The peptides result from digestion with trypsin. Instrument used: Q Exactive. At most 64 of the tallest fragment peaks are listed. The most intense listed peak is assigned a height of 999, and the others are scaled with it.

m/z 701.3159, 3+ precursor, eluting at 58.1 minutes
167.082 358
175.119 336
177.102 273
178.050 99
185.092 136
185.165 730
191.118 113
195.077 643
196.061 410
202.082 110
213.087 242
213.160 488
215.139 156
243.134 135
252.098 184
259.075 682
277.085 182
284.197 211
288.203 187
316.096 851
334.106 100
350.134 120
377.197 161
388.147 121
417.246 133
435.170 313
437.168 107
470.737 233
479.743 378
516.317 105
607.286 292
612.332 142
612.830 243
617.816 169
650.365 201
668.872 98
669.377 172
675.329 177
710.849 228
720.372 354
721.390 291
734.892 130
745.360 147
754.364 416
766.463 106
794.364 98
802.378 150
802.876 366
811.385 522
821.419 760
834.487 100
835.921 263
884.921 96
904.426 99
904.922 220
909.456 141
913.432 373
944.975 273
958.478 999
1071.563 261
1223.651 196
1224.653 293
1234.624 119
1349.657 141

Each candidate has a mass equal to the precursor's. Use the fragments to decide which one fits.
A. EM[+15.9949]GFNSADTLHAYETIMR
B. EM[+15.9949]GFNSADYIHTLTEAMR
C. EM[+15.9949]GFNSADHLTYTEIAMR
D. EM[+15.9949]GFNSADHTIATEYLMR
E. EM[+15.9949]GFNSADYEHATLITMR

B = EM[+15.9949]GFNSADYIHTLTEAMR. Looking at matched b and y ions, we get 12 for A, 19 for B, 14 for C, 12 for D and 13 for E.

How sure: 0.99
Explained peaks: 175.119 = y1 +R | 377.197 = y3 +AM | 607.286 = y5 +TE | 720.372 = y6 +L | 821.419 = y7 +T | 958.478 = y8 +H | 479.743 = y8++ | 1071.563 = y9 +I | 1234.624 = y10 +Y | 617.816 = y10++ | 1349.657 = y11 +D | 675.329 = y11++ | 710.849 = y12++ +A | 754.364 = y13++ +S | 811.385 = y14++ +N | 884.921 = y15++ +F | 913.432 = y16++ +G | 277.085 = b2 +EM[+15.9949] | 334.106 = b3 +G | 470.737 = y8-H2O++ | 745.360 = y13-H2O++ | 802.378 = y14-H2O++ | 802.876 = y14-NH3++ | 904.426 = y16-H2O++ | 904.922 = y16-NH3++ | 213.087 = b2-CH4SO | 259.075 = b2-H2O | 316.096 = b3-H2O | 202.082 = internal-NS | 215.139 = internal-TL | 350.134 = internal-ADY | 388.147 = internal-NSAD | 437.168 = internal-SADY
Apparently also in the isolation window: LVAFSDMLGSGQQHLVEIR (3+), giving 213.160 = b2 | 284.197 = b3 | 288.203 = y2 | 417.246 = y3 | 516.317 = y4 | 766.463 = y6 | 1223.651 = y11